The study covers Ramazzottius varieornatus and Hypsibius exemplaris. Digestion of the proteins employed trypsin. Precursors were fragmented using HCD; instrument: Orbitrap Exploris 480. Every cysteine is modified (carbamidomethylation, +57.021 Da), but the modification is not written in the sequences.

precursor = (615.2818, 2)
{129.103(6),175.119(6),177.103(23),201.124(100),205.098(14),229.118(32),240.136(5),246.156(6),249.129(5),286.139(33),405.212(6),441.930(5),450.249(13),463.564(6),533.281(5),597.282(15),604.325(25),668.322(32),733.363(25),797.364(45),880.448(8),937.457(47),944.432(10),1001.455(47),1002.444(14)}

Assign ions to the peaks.
175.12 → y1 +R
246.16 → y2 +A
450.25 → y4 +GF
597.28 → y5 +M[+15.9949]
668.32 → y6 +A
797.36 → y7 +E
944.43 → y8 +F
1001.46 → y9 +G
229.12 → b2 +DL
286.14 → b3 +G
533.28 → y5-CH4SO
604.33 → y6-CH4SO
733.36 → y7-CH4SO
937.46 → y9-CH4SO
201.12 → a2
177.10 → internal GF-CO
205.10 → internal GF

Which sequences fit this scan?
DLGFEAM[+15.9949]GFAR
Estimated confidence: 90%
Not ruled out: none

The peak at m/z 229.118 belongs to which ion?
That's b2 at m/z 229.118, in other words the first 2 residues (DL), charge 1+.

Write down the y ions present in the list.
y1, y2, y4, y5, y6, y7, y8 and y9.